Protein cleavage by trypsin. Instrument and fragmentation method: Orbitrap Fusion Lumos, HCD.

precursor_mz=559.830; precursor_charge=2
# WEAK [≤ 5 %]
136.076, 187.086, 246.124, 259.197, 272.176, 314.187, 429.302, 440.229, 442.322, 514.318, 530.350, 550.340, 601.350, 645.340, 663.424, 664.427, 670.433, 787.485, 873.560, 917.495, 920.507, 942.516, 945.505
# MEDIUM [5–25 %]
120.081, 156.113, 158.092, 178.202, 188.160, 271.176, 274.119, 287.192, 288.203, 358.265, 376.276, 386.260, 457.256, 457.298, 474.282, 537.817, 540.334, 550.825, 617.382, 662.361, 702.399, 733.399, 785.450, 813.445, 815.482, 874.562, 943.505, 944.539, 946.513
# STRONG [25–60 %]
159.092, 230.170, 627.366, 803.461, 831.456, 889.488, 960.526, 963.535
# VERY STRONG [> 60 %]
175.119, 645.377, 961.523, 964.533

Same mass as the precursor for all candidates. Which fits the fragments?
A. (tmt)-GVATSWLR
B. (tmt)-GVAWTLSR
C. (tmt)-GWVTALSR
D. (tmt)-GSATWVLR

A

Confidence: 0.99
Fragment annotation:
ion	m/z
y1-NH3	158.092
Imm-W	159.092
y1	175.119
cleaved tag	230.170
int. SW-CO	246.124
a1	259.197
y2-NH3	271.176
int. SW	274.119
b1	287.192
y2	288.203
a2	358.265
b2	386.260
a3	429.302
y3-NH3	457.256
b3	457.298
y3	474.282
b4-H2O	540.334
p-H2O++	550.825
a5	617.382
b5-H2O	627.366
y5-NH3	645.340
b5	645.377
y5	662.361
y6	733.399
a6	803.461
b6-H2O	813.445
b6	831.456
b7	944.539